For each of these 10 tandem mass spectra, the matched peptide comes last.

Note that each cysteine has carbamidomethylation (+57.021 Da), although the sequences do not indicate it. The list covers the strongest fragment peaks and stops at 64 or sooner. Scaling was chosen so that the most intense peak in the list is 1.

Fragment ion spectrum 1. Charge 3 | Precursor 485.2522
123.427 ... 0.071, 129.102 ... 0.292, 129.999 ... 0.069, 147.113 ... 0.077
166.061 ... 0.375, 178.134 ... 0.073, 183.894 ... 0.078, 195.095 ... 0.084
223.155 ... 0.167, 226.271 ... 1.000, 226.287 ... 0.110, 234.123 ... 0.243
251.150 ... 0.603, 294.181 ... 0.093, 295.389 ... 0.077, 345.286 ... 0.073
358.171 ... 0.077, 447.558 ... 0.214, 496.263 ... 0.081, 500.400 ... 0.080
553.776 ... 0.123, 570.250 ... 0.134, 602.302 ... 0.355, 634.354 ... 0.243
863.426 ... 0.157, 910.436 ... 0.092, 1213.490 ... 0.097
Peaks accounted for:
y1-H2O 129.102
y1 147.113
a2 223.155
b2 251.150
y2 294.181
internal-DKGG 358.171
y12+++ 447.558
y9++ 496.263
y10++ 553.776
internal-PDKGGD 570.250
y11++ 602.302
y5 634.354
y8 863.426
Likeliest peptide: LHPDKGGDPDKFK
Chance of being right: 99%

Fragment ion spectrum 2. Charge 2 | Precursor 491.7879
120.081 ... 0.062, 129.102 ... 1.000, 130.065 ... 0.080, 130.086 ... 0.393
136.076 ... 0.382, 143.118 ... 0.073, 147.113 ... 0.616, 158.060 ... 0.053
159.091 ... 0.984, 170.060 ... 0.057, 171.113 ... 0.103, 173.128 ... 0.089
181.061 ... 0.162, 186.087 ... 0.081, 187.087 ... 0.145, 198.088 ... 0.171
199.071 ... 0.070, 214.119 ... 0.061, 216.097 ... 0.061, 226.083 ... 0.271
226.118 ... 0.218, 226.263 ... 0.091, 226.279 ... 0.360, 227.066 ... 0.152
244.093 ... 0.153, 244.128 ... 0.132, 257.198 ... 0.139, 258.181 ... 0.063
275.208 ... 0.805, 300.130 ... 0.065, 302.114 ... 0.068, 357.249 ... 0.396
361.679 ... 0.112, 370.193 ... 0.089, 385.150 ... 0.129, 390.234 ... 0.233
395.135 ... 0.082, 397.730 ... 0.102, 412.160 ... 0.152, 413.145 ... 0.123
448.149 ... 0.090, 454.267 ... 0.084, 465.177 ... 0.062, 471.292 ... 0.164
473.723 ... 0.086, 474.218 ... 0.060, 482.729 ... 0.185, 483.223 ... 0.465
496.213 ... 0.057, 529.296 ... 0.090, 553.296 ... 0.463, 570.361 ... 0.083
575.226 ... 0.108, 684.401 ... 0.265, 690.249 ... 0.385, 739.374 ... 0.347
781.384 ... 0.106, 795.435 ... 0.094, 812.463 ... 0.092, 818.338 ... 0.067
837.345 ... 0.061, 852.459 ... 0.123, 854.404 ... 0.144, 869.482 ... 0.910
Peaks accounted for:
y1-H2O 129.102
y1-NH3 130.086
a2 143.118
y1 147.113
b2 171.113
internal-GQN 300.130
y3 357.249
y4-NH3 454.267
y4 471.292
y5 570.361
y6 684.401
y7-NH3 795.435
y7 812.463
y8-NH3 852.459
y8 869.482
Likeliest peptide: IGQNVNPIK
Chance of being right: 99%

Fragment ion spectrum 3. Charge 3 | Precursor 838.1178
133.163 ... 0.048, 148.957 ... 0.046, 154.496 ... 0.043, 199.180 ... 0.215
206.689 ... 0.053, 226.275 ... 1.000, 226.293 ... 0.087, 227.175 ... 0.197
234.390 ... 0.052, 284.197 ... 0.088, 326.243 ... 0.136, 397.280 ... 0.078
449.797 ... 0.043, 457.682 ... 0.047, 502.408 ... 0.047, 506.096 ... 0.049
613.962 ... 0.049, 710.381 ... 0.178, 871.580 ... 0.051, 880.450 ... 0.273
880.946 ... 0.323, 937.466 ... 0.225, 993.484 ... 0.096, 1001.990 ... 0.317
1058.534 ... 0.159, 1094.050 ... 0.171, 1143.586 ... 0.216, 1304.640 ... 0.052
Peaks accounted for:
a2 199.180
b2 227.175
internal-IVA 284.197
b3 326.243
b4 397.280
y12++ 710.381
y15++ 880.450
y15++ M+1 880.946
y16++ 937.466
y17-NH3++ 993.484
y17++ 1001.990
y18++ 1058.534
y19++ 1094.050
y20++ 1143.586
Likeliest peptide: IIVAIENPQDICVLSARPYGQR
Chance of being right: 90%

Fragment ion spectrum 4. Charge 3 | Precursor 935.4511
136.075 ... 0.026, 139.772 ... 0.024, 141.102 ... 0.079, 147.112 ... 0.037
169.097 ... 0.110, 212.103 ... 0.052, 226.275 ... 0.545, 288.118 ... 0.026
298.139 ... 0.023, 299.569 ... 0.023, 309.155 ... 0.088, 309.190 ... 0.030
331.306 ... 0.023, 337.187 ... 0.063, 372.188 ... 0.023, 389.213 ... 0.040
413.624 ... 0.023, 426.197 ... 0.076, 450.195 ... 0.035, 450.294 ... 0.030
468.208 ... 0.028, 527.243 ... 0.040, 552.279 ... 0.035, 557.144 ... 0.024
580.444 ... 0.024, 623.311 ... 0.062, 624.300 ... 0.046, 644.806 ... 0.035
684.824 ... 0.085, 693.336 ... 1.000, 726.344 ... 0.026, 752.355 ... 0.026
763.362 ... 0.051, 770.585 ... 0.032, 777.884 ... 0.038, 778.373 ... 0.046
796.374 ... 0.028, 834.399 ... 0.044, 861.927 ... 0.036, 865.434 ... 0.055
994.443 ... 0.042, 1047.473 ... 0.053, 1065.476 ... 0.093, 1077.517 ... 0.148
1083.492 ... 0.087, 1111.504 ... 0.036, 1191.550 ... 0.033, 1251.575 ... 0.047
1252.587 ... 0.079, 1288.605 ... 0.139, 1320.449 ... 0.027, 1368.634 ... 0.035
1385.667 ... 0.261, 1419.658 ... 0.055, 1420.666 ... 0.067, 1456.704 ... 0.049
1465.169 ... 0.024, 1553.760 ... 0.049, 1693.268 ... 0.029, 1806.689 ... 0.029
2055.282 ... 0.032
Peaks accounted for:
immonium Y 136.075
internal-AP-CO 141.102
y1 147.112
internal-AP 169.097
internal-PN 212.103
b3 288.118
internal-PEA 298.139
internal-PPN 309.155
internal-APAP 337.187
y3-NH3 372.188
y3 389.213
internal-PEAQ 426.197
b5-H2O 468.208
internal-PEAQT 527.243
y4 552.279
y5 623.311
internal-PTPEAQ 624.300
y11++ 644.806
y12-NH3++ 684.824
y12++ 693.336
y6 752.355
y7 865.434
b10-H2O 994.443
b11-H2O 1065.476
y9 1077.517
b11 1083.492
y10 1191.550
b13 1251.575
y11 1288.605
y12-NH3 1368.634
y12 1385.667
b15 1419.658
b15 M+1 1420.666
y13 1456.704
y14 1553.760
Likeliest peptide: EGTPTPEAQTAPAPAPPNPDLEAYNQK
Chance of being right: 99%

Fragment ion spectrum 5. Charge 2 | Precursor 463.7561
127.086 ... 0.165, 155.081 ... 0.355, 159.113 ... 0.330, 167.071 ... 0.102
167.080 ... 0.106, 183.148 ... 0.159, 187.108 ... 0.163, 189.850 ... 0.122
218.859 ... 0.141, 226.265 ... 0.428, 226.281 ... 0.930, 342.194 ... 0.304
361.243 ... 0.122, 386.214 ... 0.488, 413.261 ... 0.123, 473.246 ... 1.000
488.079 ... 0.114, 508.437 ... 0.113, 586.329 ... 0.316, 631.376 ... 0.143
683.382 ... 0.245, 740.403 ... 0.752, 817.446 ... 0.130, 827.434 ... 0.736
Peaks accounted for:
internal-GP-CO 127.086
internal-GP 155.081
a2 159.113
b2 187.108
y7++ 342.194
y4 386.214
y5 473.246
y6 586.329
y7 683.382
y8 740.403
y9 827.434
Likeliest peptide: VSGPLSGPGR
Chance of being right: 99%

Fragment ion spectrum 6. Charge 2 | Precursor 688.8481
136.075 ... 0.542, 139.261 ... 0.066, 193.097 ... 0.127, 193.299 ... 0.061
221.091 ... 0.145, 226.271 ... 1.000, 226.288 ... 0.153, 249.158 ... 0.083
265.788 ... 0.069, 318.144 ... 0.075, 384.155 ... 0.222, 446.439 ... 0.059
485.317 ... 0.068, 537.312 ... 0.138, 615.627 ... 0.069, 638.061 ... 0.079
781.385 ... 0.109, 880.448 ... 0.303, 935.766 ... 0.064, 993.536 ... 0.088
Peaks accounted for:
immonium Y 136.075
a2 193.097
b2 221.091
b3 384.155
y5 537.312
y7 781.385
y8 880.448
y9 993.536
Likeliest peptide: GYYIVDEPHGVK
Chance of being right: 90%

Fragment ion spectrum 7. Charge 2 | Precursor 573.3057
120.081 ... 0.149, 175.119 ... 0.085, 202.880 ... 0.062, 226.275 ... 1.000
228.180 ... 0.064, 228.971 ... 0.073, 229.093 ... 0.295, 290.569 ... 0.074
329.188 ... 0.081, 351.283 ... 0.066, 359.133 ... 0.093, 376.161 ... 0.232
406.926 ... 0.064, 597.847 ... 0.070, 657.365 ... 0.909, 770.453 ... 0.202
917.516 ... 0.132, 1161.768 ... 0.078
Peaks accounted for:
immonium F 120.081
y1 175.119
b2 229.093
y7++ 329.188
b3-NH3 359.133
b3 376.161
y7 657.365
y8 770.453
y9 917.516
Likeliest peptide: NNFLPGAGTVR
Chance of being right: 90%

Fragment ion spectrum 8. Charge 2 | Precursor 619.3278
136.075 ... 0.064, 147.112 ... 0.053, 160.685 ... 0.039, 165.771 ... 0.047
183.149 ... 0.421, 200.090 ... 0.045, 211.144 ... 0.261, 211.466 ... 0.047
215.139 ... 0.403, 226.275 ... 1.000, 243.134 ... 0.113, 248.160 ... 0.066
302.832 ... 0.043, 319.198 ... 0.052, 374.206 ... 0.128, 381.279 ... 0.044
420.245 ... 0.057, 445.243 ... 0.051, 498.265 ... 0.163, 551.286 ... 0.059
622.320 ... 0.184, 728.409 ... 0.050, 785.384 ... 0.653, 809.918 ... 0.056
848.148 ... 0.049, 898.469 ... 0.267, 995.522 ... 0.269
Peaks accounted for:
immonium Y 136.075
y1 147.112
internal-PL-CO 183.149
internal-PL 211.144
a2 215.139
b2 243.134
y2 248.160
y3 319.198
internal-PLY 374.206
y4 420.245
internal-PLYA 445.243
y9++ 498.265
y5 551.286
y6 622.320
y7 785.384
y8 898.469
y9 995.522
Likeliest peptide: LEPLYAMTATK
Chance of being right: 99%

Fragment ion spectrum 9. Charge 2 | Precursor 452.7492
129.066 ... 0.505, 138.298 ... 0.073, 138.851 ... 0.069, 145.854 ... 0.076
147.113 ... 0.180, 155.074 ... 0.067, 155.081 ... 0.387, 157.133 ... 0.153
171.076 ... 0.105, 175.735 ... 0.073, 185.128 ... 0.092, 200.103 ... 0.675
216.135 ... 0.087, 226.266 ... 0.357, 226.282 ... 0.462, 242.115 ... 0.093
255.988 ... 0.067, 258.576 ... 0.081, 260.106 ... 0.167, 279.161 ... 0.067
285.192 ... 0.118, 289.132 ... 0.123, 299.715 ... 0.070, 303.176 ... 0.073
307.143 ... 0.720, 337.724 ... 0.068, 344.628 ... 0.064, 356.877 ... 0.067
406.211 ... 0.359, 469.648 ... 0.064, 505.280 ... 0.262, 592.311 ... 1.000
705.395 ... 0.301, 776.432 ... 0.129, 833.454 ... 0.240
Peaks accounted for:
b2 129.066
y1 147.113
internal-AL-CO 157.133
internal-AL 185.128
b3 200.103
internal-VC 260.106
y2-H2O 289.132
y2 307.143
y3 406.211
y4 505.280
y5 592.311
y6 705.395
y7 776.432
y8 833.454
Likeliest peptide: AGALSVVCK
Chance of being right: 99%

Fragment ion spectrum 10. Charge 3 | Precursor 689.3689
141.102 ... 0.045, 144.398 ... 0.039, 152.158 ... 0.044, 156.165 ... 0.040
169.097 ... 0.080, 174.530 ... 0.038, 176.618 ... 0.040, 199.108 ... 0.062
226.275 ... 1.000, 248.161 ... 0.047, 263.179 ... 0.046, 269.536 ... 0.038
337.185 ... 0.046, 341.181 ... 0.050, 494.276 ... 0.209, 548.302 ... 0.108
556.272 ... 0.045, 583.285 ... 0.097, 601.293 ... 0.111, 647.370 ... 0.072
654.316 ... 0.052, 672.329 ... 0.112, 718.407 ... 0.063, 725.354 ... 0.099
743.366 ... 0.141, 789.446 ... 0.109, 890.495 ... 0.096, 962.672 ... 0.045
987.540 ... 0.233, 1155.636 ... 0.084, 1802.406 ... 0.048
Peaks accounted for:
internal-AP-CO 141.102
internal-AP 169.097
internal-PT 199.108
y2 248.161
internal-APAP 337.185
internal-APTA 341.181
y11++ 494.276
y6 548.302
b8-H2O 583.285
b8 601.293
y7 647.370
b9-H2O 654.316
b9 672.329
y8 718.407
b10-H2O 725.354
b10 743.366
y9 789.446
y10 890.495
y11 987.540
y13 1155.636
Likeliest peptide: AATGSAAAAAPAPAPTAAVGAATTK
Chance of being right: 90%

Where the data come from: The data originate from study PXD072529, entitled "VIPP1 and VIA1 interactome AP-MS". Organisms in this study: Synechocystis sp. PCC 6803 and Chlamydomonas reinhardtii. Experimental condition: extract: co-immunoprecipitation eluate, in-gel trypsin digest. Digestion: trypsin. Spectra were acquired by HCD fragmentation.